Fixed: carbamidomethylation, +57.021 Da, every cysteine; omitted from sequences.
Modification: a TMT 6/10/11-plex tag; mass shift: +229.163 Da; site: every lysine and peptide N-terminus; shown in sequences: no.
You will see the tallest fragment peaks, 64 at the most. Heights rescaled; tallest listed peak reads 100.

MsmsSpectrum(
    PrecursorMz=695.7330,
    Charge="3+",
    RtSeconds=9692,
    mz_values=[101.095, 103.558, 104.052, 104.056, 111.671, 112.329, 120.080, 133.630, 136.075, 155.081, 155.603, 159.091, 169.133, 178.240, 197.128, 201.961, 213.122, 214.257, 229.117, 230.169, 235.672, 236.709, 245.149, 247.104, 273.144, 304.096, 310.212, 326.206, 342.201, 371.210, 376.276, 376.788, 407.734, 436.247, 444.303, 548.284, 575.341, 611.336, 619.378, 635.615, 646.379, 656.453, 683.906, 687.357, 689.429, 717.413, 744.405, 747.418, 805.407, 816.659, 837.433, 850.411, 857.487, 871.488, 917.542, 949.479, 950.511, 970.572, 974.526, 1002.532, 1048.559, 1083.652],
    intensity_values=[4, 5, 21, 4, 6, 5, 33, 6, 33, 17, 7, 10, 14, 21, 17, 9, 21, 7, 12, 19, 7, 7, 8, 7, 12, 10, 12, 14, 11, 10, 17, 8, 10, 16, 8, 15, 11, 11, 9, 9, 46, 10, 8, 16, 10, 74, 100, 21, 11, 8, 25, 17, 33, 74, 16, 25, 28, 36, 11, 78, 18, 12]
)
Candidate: ITMAAPGMILLPVIMER
P(correct): 0.99
PTMs: only the fixed ones
Calculated monoisotopic mass: 2084.1763 Da
Mass error: +0.4 ppm
Intensity explained: 52%
Bonds covered: 10 of 16
Source protein: Sidoreflexin (WBP1L, A0ABI7XDH8)
Observed mass: 2084.177 Da
Labelled peaks:
y4: 548.284
y6: 744.405
y7: 857.487
y8: 970.572
y9: 1083.652
b2: 444.303
b3: 575.341
b4: 646.379
b5: 717.413
b7: 871.488
b8: 1002.532
y14-NH3^2: 747.418
internal PG: 155.081
internal PV-CO: 169.133
internal PV: 197.128
internal LPV: 310.212
Imm-M: 104.052
tag ion: 230.169

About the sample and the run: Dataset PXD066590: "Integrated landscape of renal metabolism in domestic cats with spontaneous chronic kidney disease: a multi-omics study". The sample material stems from Felis catus. enzyme=trypsin. Which instrument? Orbitrap Fusion Lumos.